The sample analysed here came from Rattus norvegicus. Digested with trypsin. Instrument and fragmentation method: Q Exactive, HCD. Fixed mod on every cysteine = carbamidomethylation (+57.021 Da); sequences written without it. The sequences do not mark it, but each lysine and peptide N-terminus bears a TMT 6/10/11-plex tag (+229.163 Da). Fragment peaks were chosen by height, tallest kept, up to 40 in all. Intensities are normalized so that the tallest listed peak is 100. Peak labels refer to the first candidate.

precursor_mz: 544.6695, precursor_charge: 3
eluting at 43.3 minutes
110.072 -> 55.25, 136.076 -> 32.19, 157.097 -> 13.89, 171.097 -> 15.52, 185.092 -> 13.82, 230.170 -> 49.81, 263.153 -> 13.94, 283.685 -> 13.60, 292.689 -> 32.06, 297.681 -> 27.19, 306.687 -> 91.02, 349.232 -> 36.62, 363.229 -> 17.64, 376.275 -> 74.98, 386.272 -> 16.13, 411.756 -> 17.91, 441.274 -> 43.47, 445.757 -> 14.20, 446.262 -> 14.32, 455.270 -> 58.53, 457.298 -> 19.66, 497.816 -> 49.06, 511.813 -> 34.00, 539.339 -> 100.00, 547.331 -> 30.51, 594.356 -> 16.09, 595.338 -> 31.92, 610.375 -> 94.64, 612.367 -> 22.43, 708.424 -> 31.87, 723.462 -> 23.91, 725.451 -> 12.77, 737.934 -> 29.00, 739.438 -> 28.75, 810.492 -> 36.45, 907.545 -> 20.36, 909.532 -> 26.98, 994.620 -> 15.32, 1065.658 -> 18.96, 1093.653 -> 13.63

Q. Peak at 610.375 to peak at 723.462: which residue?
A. Gap: 113.087 | Match: leucine or isoleucine (L/I) | Residue mass: 113.084

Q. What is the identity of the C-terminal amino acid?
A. The residue is lysine (K).

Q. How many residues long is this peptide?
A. 10 residues.

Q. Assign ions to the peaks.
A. 136.08: Imm-Y | 157.10: internal PS-CO | 185.09: internal PS | 230.17: tag ion | 297.68: b3-H2O 2+ | 306.69: b3 2+ | 363.23: b4 2+ | 376.28: y1 | 386.27: b1 | 411.76: b5 2+ | 446.26: b6-H2O 2+ | 455.27: b6 2+ | 511.81: b7 2+ | 539.34: y2 | 547.33: b8 2+ | 594.36: b3-H2O | 595.34: b3-NH3 | 610.38: y3 | 612.37: b3 | 708.42: b4-NH3 | 723.46: y4 | 725.45: b4 | 810.49: y5 | 907.55: y6 | 909.53: b6 | 1065.66: a8 | 1093.65: b8

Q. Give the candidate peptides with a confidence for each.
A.
- RPELPSLAYK, probability 0.99

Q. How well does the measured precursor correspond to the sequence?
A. That is an error of +3.3 ppm, since the calculated m/z is 544.6677.